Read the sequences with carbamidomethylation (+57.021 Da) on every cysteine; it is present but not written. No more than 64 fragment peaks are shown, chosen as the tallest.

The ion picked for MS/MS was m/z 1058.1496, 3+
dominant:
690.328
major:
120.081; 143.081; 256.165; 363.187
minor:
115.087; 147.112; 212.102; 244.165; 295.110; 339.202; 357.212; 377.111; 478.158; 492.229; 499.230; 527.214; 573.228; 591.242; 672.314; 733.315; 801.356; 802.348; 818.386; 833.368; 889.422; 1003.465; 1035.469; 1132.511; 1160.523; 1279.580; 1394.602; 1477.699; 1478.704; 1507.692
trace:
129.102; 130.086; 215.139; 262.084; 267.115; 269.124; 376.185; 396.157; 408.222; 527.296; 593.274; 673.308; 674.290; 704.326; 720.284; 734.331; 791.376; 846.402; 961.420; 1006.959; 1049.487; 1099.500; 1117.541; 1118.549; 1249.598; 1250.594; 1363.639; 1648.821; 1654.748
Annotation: 115.087 a(1), 120.081 imm F, 129.102 y(1)-H2O, 130.086 y(1)-NH3, 143.081 b(1), 147.112 y(1), 212.102 internal-PN, 215.139 internal-LT, 256.165 b(2), 262.084 internal-TC, 269.124 internal-GPN, 339.202 b(3)-H2O, 357.212 b(3), 363.187 y(3), 376.185 internal-FLD, 377.111 internal-CTD, 478.158 internal-TCTD, 492.229 y(4), 499.230 b(4)-H2O, 593.274 y(5), 672.314 y(6)-H2O, 673.308 y(6)-NH3, 690.328 y(6), 733.315 b(6), 801.356 y(7)-NH3, 818.386 y(7), 846.402 b(7), 889.422 y(8), 1003.465 y(9), 1006.959 y(17)++, 1035.469 y(18)++, 1099.500 y(19)++, 1132.511 y(10), 1160.523 b(10), 1279.580 y(11), 1394.602 y(12), 1507.692 y(13), 1654.748 y(14)
Peptide call: [Carbamyl]-VLTCTDLEQGPNFFLDFENAQPTESEK
Match confidence: 99%
PTMs: carbamylation on the N-terminus
Monoisotopic mass: 3171.4343 Da
Explained intensity: 75%
Cleavages seen: 21 of 26
Source protein: CYFIP-related Rac1 interactor B (CYRIB, Q9NUQ9)
Location: 7-33
Organism: Homo sapiens
Neutral mass: 3171.427 Da
Residues the ladder does not order: C4-D6, P11-F13, S25-E26

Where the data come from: Material from Homo sapiens was analysed. Recorded for this sample: material: cell line; strain: 59M. The sample was digested using trypsin. Fragmentation: HCD.